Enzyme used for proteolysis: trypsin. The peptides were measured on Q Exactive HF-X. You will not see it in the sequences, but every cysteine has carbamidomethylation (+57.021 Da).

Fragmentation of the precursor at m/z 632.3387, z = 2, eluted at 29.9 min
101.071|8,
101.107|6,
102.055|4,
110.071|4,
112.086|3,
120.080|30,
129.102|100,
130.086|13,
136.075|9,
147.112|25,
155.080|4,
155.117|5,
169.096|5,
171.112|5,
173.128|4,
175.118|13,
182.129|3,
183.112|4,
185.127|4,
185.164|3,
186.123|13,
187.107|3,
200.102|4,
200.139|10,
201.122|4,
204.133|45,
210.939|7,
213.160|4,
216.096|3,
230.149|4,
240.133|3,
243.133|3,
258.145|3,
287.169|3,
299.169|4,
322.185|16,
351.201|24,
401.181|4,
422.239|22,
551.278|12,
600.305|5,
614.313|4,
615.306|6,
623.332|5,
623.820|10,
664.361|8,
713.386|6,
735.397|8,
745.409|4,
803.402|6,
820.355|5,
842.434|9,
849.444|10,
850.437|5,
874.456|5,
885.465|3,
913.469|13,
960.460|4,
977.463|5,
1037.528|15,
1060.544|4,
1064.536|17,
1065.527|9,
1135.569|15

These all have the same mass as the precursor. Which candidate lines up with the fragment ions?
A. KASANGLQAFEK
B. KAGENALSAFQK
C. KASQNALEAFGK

C. Number of matched b and y ions: 6 for A, 6 for B and 17 for C.

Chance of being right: 99%
Identified fragments:
129.102 y1-H2O
204.133 y2
120.080 imm(F)
147.112 y1
351.201 y3
422.239 y4
1064.536 y10
1135.569 y11
130.086 y1-NH3
913.469 b9
186.123 y2-H2O
551.278 y5
849.444 y8
200.139 b2
623.820 p-NH3 2+
842.434 b8
735.397 y7
101.071 imm(Q)
664.361 y6
713.386 b7
101.107 a1
600.305 b6
623.332 p-H2O 2+
185.127 int(AL)
183.112 b2-NH3
102.055 imm(E)
1060.544 b10
299.169 int(NAL)
960.460 y9-NH3
187.107 y2-NH3
243.133 int(LE)
216.096 int(SQ)
287.169 b3
182.129 b2-H2O